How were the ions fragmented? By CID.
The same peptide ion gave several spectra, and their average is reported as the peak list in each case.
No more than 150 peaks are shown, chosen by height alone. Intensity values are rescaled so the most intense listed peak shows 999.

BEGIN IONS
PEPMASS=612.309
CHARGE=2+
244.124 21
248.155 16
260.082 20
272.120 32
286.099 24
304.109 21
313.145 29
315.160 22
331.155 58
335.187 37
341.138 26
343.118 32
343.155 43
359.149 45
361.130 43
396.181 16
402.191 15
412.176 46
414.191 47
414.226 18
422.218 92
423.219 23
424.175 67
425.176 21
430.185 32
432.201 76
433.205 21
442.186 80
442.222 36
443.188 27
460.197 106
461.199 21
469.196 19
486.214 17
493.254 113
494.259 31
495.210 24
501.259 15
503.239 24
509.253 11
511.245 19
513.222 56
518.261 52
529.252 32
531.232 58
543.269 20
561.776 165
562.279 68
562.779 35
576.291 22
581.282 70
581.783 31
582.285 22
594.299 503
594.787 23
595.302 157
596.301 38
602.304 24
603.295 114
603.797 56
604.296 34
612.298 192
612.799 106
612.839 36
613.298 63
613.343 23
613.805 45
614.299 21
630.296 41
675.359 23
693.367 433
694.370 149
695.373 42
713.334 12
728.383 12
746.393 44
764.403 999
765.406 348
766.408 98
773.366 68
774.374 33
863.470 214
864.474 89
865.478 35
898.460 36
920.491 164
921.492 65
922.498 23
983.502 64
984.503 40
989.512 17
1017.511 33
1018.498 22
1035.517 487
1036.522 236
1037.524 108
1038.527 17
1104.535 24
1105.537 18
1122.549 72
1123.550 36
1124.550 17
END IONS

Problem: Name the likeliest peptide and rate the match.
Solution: TSN[+0.9840]GVAVTASSTK
Certainty: 0.99
Also possible: none

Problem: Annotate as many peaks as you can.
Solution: 764.40 -> y8, 594.30 -> y6, 1035.52 -> y11, 693.37 -> y7, 765.41 -> y8 isotope, 1036.52 -> y11 isotope, 863.47 -> y9, 612.30 -> prec++, 561.78 -> y12++, 920.49 -> y10, 595.30 -> y6 isotope, 694.37 -> y7 isotope, 603.30 -> prec-H2O++, 493.25 -> y5, 1037.52 -> y11 2nd isotope, 460.20 -> b5, 612.80 -> prec++ isotope, 766.41 -> y8 2nd isotope, 422.22 -> y4, 864.47 -> y9 isotope, 442.19 -> b5-H2O, 432.20 -> a5, 1122.55 -> y12, 562.28 -> y12++ isotope, 921.49 -> y10 isotope, 613.30 -> prec++ 2nd isotope, 531.23 -> b6, 513.22 -> b6-H2O, 603.80 -> prec-H2O++ isotope, 518.26 -> y11++, 613.81 -> prec++ 3rd isotope, 359.15 -> int SN[+0.9840]GV, 746.39 -> y8-H2O, 361.13 -> b4, 343.16 -> int N[+0.9840]GVA, 695.37 -> y7 2nd isotope, 630.30 -> b7, 596.30 -> y6 2nd isotope, 335.19 -> y3, 1123.55 -> y12 isotope, 562.78 -> y12++ 2nd isotope, 865.48 -> y9 2nd isotope, 604.30 -> prec-H2O++ 2nd isotope, 1017.51 -> y11-H2O, 272.12 -> int N[+0.9840]GV, 343.12 -> b4-H2O, 494.26 -> y5 isotope, 443.19 -> b5-H2O isotope, 286.10 -> b3-H2O, 1104.54 -> y12-H2O, 503.24 -> a6, 602.30 -> a7, 922.50 -> y10 2nd isotope, 675.36 -> y7-H2O, 423.22 -> y4 isotope, 1018.50 -> y11-NH3, 576.29 -> y6-H2O, 461.20 -> b5 isotope, 433.21 -> a5 isotope, 304.11 -> b3, 260.08 -> int SN[+0.9840]G, 1105.54 -> y12-H2O isotope, 1038.53 -> y11 3rd isotope, 1124.55 -> y12 2nd isotope, 248.16 -> y2, 713.33 -> b8-H2O, 509.25 -> y11-H2O++

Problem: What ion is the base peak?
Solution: The peak at m/z 764.403 is assigned to y8, which represents the last 8 residues (AVTASSTK), charge 1+.

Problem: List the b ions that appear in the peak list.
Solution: b3, b4, b5, b6 and b7.